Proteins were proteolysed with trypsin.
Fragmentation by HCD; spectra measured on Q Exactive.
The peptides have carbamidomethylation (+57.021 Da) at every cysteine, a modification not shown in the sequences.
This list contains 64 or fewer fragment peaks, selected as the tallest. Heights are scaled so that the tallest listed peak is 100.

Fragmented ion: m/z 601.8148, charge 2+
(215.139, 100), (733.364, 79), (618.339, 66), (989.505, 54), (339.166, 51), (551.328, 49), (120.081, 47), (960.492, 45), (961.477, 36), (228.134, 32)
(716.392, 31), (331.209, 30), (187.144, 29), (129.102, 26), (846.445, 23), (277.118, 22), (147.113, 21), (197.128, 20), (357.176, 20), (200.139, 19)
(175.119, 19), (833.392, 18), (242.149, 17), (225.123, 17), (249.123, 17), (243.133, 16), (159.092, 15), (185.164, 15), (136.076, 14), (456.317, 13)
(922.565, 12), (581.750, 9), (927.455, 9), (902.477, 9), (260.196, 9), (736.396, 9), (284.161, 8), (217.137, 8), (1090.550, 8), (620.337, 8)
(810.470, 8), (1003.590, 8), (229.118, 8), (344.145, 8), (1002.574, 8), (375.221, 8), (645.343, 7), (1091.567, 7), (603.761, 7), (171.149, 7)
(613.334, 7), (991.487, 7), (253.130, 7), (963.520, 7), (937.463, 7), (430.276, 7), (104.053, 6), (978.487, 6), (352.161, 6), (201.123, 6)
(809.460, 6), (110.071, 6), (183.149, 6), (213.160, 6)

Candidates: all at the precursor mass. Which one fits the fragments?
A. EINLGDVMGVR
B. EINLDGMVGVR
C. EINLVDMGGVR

Choice B (EINLDGMVGVR). The matched b and y ions number 7 for A, 9 for B and 7 for C.

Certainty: 99%
Peaks accounted for:
| m/z | ion |
|---|---|
| 104.053 | immonium M |
| 175.119 | y1 |
| 215.139 | a2 |
| 225.123 | b2-18 |
| 243.133 | b2 |
| 331.209 | y3 |
| 339.166 | b3-18 |
| 357.176 | b3 |
| 430.276 | y4 |
| 618.339 | y6 |
| 733.364 | y7 |
| 846.445 | y8 |
| 960.492 | y9 |